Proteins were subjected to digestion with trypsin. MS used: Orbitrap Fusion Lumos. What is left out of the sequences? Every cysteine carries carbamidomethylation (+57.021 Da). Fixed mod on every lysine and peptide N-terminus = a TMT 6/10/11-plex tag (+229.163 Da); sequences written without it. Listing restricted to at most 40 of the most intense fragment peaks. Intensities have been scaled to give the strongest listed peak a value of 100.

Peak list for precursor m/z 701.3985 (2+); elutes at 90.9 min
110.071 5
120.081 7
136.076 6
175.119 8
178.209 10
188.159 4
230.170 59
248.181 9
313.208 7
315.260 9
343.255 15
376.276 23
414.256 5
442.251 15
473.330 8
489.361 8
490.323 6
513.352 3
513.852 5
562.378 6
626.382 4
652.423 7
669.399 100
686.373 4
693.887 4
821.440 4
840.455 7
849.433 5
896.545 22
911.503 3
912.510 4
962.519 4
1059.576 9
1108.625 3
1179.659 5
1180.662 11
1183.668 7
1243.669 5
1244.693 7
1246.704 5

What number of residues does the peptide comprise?
Length: 7 residues.

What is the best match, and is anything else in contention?
M[Oxidation]EPFYLK
Confidence: secure, 98%
Competing matches: nothing close

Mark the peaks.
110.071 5 n/a
120.081 7 Imm-F
136.076 6 Imm-Y
175.119 8 n/a
178.209 10 n/a
188.159 4 n/a
230.170 59 intact tag
248.181 9 n/a
313.208 7 n/a
315.260 9 n/a
343.255 15 n/a
376.276 23 y1
414.256 5 n/a
442.251 15 b2-CH4SO
473.330 8 n/a
489.361 8 y2
490.323 6 n/a
513.352 3 n/a
513.852 5 n/a
562.378 6 n/a
626.382 4 n/a
652.423 7 y3
669.399 100 precursor-CH4SO^2
686.373 4 b4-CH4SO
693.887 4 n/a
821.440 4 n/a
840.455 7 n/a
849.433 5 b5-CH4SO
896.545 22 y5
911.503 3 n/a
912.510 4 n/a
962.519 4 b6-CH4SO
1059.576 9 n/a
1108.625 3 n/a
1179.659 5 n/a
1180.662 11 n/a
1183.668 7 n/a
1243.669 5 n/a
1244.693 7 n/a
1246.704 5 n/a

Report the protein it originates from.
Serpin domain-containing protein (SERPING1, A0ABI7Y7Z6), residues 322 to 328.